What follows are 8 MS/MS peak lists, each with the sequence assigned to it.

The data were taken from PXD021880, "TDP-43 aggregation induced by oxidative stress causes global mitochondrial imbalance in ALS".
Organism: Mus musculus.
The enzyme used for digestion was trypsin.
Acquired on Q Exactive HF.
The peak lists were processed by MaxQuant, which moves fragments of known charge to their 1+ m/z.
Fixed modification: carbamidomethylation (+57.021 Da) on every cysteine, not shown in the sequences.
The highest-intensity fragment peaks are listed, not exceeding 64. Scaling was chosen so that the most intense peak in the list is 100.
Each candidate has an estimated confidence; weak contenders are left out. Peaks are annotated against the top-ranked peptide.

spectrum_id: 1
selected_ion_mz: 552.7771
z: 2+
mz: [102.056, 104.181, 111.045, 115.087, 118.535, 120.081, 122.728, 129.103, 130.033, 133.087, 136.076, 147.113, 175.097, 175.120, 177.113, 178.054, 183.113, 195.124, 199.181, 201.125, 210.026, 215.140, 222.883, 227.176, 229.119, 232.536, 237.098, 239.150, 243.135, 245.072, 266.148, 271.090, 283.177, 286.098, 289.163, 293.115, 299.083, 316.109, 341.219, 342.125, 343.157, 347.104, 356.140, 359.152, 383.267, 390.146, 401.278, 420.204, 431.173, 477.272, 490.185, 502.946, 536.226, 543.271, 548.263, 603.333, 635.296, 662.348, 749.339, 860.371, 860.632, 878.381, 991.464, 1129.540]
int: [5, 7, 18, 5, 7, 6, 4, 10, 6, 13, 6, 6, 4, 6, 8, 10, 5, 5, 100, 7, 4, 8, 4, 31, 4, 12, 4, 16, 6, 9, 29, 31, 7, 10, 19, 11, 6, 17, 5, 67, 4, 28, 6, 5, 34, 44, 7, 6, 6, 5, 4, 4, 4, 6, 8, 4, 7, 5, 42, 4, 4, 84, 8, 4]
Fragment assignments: [(175.120, "y1"), (289.163, "y3"), (420.204, "y4"), (548.263, "y5"), (635.296, "y6"), (749.339, "y7"), (878.381, "y8"), (991.464, "y9"), (227.176, "b2"), (860.371, "y8-H2O"), (199.181, "a2"), (102.056, "immonium E")]
Likeliest peptide: LLENSQMGGR [0.99]
Precursor error: +0.3 ppm | Intensity explained: 37% | Taxon: Mus musculus

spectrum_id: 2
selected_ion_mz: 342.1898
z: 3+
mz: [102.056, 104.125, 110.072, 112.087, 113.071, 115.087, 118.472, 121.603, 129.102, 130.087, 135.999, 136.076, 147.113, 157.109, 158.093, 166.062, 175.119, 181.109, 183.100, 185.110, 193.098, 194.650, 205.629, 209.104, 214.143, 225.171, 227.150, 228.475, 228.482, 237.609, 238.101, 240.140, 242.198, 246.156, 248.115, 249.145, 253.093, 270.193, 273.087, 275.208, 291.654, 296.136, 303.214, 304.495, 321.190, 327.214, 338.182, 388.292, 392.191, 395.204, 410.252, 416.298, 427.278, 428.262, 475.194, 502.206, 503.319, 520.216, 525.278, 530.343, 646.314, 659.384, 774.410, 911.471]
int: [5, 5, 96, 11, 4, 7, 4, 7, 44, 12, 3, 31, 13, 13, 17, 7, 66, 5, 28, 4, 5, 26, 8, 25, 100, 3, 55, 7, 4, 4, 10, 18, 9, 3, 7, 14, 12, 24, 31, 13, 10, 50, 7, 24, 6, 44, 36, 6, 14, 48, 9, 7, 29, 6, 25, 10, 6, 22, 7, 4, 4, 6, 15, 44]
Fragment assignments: [(147.113, "y1"), (303.214, "y2"), (416.298, "y3"), (530.343, "y4"), (659.384, "y5"), (774.410, "y6"), (911.471, "y7"), (304.495, "y7³⁺"), (248.115, "b4²⁺"), (129.102, "y1-H2O"), (130.087, "y1-NH3"), (321.190, "y5-H2O²⁺"), (338.182, "a3"), (102.056, "immonium E"), (110.072, "immonium H"), (112.087, "immonium R-NH3")]
Likeliest peptide: IHDENLRK [0.99]
Precursor error: +1.4 ppm | Intensity explained: 28% | Taxon: Mus musculus

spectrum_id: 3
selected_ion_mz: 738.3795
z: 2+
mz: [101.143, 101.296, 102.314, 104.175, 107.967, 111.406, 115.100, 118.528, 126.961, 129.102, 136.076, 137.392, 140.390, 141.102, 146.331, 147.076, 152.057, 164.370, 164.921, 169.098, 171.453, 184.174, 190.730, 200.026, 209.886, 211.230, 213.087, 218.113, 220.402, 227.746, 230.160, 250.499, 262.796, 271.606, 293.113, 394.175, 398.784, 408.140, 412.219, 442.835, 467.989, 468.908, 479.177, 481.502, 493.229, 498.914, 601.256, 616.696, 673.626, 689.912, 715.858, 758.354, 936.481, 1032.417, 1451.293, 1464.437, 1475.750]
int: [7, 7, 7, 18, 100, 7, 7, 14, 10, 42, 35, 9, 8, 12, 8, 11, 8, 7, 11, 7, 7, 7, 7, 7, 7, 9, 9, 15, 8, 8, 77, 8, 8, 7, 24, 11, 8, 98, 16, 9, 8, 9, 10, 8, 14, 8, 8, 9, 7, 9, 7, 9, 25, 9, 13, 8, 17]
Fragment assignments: [(394.175, "y3"), (936.481, "y9"), (169.098, "b2"), (412.219, "b4"), (129.102, "y1-H2O"), (141.102, "a2"), (1475.750, "precursor")]
Likeliest peptide: APDKQGGTLTLCSK [0.90]
Precursor error: -0.4 ppm | Intensity explained: 15% | Taxon: Mus musculus

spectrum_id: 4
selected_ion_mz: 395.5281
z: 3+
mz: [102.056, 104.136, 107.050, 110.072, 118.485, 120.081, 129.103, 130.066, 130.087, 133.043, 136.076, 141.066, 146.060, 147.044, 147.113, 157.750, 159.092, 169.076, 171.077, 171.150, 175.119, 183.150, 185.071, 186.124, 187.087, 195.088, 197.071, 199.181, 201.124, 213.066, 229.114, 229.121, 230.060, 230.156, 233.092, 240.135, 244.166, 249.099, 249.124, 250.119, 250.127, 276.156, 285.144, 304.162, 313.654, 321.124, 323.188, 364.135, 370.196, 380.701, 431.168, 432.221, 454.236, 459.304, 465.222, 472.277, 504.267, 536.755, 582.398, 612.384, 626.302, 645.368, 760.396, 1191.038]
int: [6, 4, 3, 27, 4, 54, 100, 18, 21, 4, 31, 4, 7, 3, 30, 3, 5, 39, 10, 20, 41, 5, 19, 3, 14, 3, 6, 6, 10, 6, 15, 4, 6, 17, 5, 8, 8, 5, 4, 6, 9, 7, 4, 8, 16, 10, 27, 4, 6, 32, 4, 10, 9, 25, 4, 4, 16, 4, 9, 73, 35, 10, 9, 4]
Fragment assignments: [(175.119, "y1"), (459.304, "y4"), (230.156, "y4²⁺"), (645.368, "y6"), (323.188, "y6²⁺"), (760.396, "y7"), (380.701, "y7²⁺"), (454.236, "y8²⁺"), (250.119, "a2"), (102.056, "immonium E"), (120.081, "immonium F"), (136.076, "immonium Y")]
Likeliest peptide: NYFDGEGKVR [0.99]
Precursor error: +0.2 ppm | Intensity explained: 29% | Taxon: Mus musculus

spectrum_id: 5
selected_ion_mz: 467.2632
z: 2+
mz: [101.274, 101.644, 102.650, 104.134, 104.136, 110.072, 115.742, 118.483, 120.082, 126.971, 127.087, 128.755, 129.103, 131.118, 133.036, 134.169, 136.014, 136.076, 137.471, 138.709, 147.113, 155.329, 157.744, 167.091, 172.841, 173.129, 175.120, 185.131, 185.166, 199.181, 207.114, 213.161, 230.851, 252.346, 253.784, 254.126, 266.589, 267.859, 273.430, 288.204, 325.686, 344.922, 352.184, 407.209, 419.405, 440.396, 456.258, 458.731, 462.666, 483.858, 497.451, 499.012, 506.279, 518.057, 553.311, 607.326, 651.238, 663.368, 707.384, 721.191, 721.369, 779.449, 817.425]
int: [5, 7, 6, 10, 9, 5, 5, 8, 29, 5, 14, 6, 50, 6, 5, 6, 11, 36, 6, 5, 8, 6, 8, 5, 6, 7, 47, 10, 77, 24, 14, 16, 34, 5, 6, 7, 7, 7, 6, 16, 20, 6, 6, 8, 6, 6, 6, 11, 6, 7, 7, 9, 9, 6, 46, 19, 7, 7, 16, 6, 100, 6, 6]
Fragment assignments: [(175.120, "y1"), (407.209, "y3"), (506.279, "y4"), (607.326, "y5"), (721.369, "y6"), (213.161, "b2"), (352.184, "y6-H2O²⁺"), (817.425, "y7-NH3"), (185.166, "a2")]
Likeliest peptide: VLNTVMTR [0.95]
Precursor error: +0.5 ppm | Intensity explained: 33%

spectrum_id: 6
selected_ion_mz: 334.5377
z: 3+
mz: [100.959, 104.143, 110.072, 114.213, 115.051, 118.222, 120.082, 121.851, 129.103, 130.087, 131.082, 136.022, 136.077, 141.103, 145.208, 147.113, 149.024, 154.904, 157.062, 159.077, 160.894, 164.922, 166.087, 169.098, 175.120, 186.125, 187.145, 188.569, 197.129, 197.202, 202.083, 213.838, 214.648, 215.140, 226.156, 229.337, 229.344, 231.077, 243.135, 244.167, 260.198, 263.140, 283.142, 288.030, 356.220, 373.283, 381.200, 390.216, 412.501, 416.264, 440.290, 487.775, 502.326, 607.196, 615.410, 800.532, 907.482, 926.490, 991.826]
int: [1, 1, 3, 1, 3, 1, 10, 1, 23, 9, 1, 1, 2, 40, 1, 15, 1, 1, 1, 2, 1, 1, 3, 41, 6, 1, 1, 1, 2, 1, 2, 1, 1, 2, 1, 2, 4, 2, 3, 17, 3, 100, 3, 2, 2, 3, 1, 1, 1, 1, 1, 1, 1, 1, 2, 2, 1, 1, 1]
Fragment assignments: [(147.113, "y1"), (260.198, "y2"), (373.283, "y3"), (187.145, "y3²⁺"), (502.326, "y4"), (615.410, "y5"), (800.532, "y7"), (202.083, "b2"), (129.103, "y1-H2O"), (130.087, "y1-NH3")]
Likeliest peptide: SNGKIELIK [0.90]
Precursor error: -0.4 ppm | Intensity explained: 18% | Taxon: Mus musculus

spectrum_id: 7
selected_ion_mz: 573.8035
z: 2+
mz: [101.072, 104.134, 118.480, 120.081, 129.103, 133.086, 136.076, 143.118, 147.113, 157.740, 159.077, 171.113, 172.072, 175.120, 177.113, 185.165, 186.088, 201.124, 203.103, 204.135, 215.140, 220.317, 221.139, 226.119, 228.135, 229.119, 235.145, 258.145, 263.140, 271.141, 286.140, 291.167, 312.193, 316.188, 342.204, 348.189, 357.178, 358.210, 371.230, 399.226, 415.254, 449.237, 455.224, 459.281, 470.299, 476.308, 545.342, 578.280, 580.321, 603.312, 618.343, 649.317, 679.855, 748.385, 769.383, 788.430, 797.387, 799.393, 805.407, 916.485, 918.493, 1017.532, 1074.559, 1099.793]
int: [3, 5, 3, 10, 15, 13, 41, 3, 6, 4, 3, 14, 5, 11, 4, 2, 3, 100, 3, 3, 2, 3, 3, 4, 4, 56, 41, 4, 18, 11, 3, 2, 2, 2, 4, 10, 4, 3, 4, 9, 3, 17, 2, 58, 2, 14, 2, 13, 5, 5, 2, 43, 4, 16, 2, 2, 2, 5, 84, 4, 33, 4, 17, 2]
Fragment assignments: [(147.113, "y1"), (204.135, "y2"), (291.167, "y3"), (348.189, "y4"), (449.237, "y5"), (578.280, "y6"), (649.317, "y7"), (748.385, "y8"), (805.407, "y9"), (918.493, "y10"), (229.119, "b2"), (342.204, "b3"), (399.226, "b4"), (129.103, "y1-H2O"), (201.124, "a2"), (371.230, "a4"), (143.118, "int(IG-CO)"), (159.077, "int(TG)"), (171.113, "int(IG)"), (228.135, "int(GVA)"), (357.178, "int(GVAE)")]
Likeliest peptide: DIIGVAETGSGK [0.99]
Precursor error: -0.3 ppm | Intensity explained: 57% | Taxon: Mus musculus

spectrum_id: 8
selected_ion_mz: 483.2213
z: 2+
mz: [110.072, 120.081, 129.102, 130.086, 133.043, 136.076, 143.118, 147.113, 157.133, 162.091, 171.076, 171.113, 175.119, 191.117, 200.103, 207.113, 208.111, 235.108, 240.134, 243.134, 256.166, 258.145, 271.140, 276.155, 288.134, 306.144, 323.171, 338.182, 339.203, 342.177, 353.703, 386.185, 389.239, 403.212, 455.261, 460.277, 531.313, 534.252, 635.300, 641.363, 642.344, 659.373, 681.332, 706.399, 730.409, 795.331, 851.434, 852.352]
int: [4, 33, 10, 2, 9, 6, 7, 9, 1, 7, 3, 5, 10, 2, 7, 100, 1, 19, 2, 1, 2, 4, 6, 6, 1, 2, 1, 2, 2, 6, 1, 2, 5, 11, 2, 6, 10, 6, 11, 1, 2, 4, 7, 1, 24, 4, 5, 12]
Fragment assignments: [(175.119, "y1"), (403.212, "y3"), (534.252, "y4"), (635.300, "y5"), (795.331, "y6"), (852.352, "y7"), (171.113, "b2"), (386.185, "y3-NH3"), (143.118, "a2"), (133.043, "immonium C(cam)")]
Likeliest peptide: LGCTMPMR [0.99]
Precursor error: -1.3 ppm | Intensity explained: 20% | Taxon: Mus musculus